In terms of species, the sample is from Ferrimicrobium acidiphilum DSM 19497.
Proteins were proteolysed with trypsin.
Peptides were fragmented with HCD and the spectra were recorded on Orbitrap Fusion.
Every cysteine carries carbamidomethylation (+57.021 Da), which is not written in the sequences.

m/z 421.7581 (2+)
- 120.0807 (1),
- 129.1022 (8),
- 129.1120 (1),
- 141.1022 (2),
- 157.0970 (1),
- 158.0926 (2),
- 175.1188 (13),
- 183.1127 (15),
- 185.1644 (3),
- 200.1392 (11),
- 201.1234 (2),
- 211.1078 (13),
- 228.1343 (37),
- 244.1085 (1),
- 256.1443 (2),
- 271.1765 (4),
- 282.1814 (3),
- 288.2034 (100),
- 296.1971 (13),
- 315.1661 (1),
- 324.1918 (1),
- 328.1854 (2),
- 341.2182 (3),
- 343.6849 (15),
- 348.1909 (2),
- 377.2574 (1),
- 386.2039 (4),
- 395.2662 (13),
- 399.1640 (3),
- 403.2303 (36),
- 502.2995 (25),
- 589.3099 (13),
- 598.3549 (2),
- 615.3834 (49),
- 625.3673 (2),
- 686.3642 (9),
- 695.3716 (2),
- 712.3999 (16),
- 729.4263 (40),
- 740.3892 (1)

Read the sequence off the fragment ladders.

Precursor m/z 421.7581 at 2+ works out to 841.502 Da neutral mass.

y ladder as read from the C-terminus, with water plus a proton (19.018) as the base:
y1 175.1188: +156.1010 = R
y2 288.2034: +113.0846 = L/I
y3 403.2303: +115.0269 = D
y4 502.2995: +99.0692 = V
y5 615.3834: +113.0839 = L/I
y6 729.4263: +114.0429 = N
The last y ion falls 113.08 short of MH+, which corresponds to L/I

b series from the N-terminal end, starting value H+ (1.007):
b2 228.1343: +227.1270 = a gap, perhaps A + R, or L/I + N, or Q + V
b3 341.2182: +113.0839 = L/I

The peptide matched here is LNLVDLR; its mass is calculated as 841.502 Da. Note that the steps do not separate L from I.

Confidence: 99%
Annotation: 175.1188 [y1]; 288.2034 [y2]; 403.2303 [y3]; 502.2995 [y4]; 615.3834 [y5]; 729.4263 [y6]; 228.1343 [b2]; 341.2182 [b3]; 158.0926 [y1-NH3]; 271.1765 [y2-NH3]; 386.2039 [y3-NH3]; 598.3549 [y5-NH3]; 712.3999 [y6-NH3]; 211.1078 [b2-NH3]; 324.1918 [b3-NH3]; 200.1392 [a2]; 328.1854 [internal LVD]; 129.1120 [immonium R]